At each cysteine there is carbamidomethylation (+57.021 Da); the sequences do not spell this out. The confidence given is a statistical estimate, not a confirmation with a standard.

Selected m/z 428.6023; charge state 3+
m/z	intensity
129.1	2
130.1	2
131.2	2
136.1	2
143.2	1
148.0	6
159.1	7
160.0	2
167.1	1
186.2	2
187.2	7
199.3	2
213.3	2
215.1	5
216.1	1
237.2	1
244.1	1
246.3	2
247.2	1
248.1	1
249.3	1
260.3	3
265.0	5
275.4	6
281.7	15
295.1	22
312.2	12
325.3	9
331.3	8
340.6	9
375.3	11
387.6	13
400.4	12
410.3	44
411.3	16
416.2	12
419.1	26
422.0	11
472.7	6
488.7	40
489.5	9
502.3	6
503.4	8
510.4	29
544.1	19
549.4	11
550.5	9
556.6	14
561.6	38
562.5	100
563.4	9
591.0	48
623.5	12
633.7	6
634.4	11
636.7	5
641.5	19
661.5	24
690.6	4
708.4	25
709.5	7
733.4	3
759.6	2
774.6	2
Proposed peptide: HLTIPVIGIGAGK(+8.01)
Confidence: 85%
Other candidates: another sequence or form (confidence 15%)
Molecular formula: C53[13C]6H102N14[15N]2O15 | Monoisotopic mass: 1282.7853 Da | Bond coverage: 5 of 12 | Source protein: 3-methyl-2-oxobutanoate hydroxymethyltransferase (panB, A6QK86) | Protein positions: 192-204 | Taxon: Staphylococcus aureus
Fragment ions: 562.5 [b5], 410.3 [y9²⁺], 510.4 [y6], 661.5 [b6], 281.7 [b5²⁺], 556.6 [b12-H2O²⁺], 312.2 [y7²⁺], 416.2 [b8²⁺], 623.5 [y7], 563.4 [b5 isotope], 331.3 [b6²⁺]

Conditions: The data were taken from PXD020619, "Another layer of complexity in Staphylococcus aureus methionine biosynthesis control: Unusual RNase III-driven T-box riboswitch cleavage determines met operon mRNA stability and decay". The sample material stems from Staphylococcus aureus subsp. aureus str. Newman. The sample: strain: Newman; material: cells; medium: chemically defined medium without methionine; treatment: methionine addition after methionine deprivation; dose: 10 mM methionine. Digest: trypsin. Low-resolution MS/MS; allow 0.5 m/z on fragment masses.